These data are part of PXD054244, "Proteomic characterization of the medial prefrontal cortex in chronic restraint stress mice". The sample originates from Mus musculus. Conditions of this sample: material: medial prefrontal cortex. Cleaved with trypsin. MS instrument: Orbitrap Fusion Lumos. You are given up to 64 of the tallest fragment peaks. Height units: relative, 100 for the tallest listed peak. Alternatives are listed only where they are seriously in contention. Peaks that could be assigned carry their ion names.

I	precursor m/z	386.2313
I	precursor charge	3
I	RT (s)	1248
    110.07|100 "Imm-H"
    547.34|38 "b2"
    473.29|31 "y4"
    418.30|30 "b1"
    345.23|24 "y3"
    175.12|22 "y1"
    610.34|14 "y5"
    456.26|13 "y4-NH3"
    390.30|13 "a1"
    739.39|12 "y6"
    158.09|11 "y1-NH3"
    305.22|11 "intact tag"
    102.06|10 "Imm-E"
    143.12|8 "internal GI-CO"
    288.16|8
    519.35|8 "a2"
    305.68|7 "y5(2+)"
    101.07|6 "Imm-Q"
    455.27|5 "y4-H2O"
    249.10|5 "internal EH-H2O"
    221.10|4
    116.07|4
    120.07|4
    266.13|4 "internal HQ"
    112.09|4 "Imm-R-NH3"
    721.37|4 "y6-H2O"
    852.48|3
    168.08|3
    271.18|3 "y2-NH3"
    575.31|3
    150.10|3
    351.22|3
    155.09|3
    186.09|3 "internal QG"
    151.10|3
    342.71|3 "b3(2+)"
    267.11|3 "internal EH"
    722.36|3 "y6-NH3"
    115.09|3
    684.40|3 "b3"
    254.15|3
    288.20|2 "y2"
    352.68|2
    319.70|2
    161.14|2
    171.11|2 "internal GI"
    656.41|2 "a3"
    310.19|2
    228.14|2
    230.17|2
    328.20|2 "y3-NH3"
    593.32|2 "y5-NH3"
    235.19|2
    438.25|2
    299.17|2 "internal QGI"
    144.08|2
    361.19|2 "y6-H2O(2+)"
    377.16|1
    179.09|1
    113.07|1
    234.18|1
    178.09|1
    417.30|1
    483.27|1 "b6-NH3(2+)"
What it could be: {"(tmtpro)-LEHQGIR": "99%"}
PTMs: a TMTpro tag on the N-terminus
Formula: C44[13C]7H86N14[15N]2O14
Monoisotopic mass: 1155.6685 Da
Precursor mass error: +3.1 ppm
Explained intensity: 84%
Bonds covered: 6 of 6
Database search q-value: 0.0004
Protein match: Vacuolar protein sorting-associated protein 26A (Vps26a, P40336)
Precursor neutral mass: 1155.672 Da